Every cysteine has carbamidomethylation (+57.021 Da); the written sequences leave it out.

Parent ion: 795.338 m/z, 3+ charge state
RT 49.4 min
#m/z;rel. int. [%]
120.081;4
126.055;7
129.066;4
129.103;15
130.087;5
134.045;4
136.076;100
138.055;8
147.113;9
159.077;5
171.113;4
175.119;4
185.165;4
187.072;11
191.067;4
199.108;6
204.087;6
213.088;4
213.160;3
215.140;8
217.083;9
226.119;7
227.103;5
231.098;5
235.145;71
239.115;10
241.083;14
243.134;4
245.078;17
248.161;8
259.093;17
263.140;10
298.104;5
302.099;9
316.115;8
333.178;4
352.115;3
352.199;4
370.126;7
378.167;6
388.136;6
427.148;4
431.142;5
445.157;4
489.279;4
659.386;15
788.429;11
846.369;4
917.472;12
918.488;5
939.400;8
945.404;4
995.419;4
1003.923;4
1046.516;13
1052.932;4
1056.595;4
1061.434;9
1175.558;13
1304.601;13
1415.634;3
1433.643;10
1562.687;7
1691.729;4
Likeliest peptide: YVDEGEEEEEEEEEGLRGEK (prob. 99%)
Modified residues: none
Elemental formula: C97H146N24O46
Intensity explained: 79%
Peptide ends: one end was not made by the enzyme
Explained peaks:
147.113: y1
333.178: y3
489.279: y4
659.386: y6
788.429: y7
917.472: y8
1046.516: y9
1175.558: y10
1304.601: y11
1433.643: y12
1562.687: y13
1691.729: y14
846.369: y14^2
939.400: y16^2
1003.923: y17^2
1061.434: y18^2
263.140: b2
378.167: b3
129.103: y1-18
130.087: y1-17
1415.634: y12-18
1052.932: y18-17^2
235.145: a2
159.077: int. EG-28
171.113: int. GL
187.072: int. EG
217.083: int. DE-28
231.098: int. EE-28
241.083: int. EE-18
245.078: int. DE
259.093: int. EE
298.104: int. EGE-18
302.099: int. DEG
316.115: int. EGE
370.126: int. EEE-18
388.136: int. EEE
431.142: int. DEGE
445.157: int. EGEE
136.076: immonium Y

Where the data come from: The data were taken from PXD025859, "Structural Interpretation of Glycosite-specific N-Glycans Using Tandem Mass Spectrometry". Sample details: organism: Mus musculus; material: brain; treatment: sialidase. Proteins were cut into peptides with trypsin. The instrument was Orbitrap Fusion Lumos, and the fragmentation method was HCD.